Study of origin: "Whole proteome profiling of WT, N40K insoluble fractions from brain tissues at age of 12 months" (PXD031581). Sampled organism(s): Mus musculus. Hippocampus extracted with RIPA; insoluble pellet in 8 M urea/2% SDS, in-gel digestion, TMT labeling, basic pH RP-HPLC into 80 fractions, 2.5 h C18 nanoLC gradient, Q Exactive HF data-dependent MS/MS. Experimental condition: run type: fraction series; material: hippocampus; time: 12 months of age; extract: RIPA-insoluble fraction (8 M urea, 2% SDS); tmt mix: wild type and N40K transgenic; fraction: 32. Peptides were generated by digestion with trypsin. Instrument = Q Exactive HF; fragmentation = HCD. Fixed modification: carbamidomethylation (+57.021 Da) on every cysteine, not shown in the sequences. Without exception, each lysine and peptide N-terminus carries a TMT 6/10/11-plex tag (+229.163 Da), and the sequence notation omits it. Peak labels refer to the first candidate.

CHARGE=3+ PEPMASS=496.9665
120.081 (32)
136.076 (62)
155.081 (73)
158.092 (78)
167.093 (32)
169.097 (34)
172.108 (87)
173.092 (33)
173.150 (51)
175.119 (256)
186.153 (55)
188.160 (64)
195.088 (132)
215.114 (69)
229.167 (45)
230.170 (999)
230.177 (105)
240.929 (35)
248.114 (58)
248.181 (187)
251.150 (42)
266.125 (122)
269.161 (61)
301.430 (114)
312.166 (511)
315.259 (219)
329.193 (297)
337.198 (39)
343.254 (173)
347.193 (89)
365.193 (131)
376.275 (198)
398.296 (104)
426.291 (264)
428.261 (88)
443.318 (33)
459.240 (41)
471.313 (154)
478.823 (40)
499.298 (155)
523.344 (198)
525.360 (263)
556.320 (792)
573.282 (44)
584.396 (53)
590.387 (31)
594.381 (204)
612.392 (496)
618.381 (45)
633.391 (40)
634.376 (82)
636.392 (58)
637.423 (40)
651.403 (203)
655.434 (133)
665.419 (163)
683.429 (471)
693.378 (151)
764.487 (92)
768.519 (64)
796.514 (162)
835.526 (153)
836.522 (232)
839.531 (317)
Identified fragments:
y1	175.119
y3	329.193
y4	428.261
y5	499.298
y6	556.320
y7	693.378
y7(2+)	347.193
b2	426.291
b3	525.360
b4	612.392
b5	683.429
b6	796.514
y1-NH3	158.092
y2-NH3	215.114
y3-NH3	312.166
b4-H2O	594.381
b5-H2O	665.419
a2	398.296
a4	584.396
a5	655.434
a6	768.519
int. PG	155.081
int. HG-CO	167.093
int. HG	195.088
int. LH	251.150
int. HGA	266.125
int. HGAV	365.193
whole tag	230.170
Interpretation: PVVSALHGAVPGR, probability 0.99
Mods: only the fixed ones
Calculated mass: 1487.8775 Da
Error: +0.1 ppm
Share of listed intensity explained: 65%
Bonds covered: 10 of 12
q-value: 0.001
Organism: Mus musculus
Precursor neutral mass: 1487.878 Da
Stretches of unproven order: P1-V2, P11-G12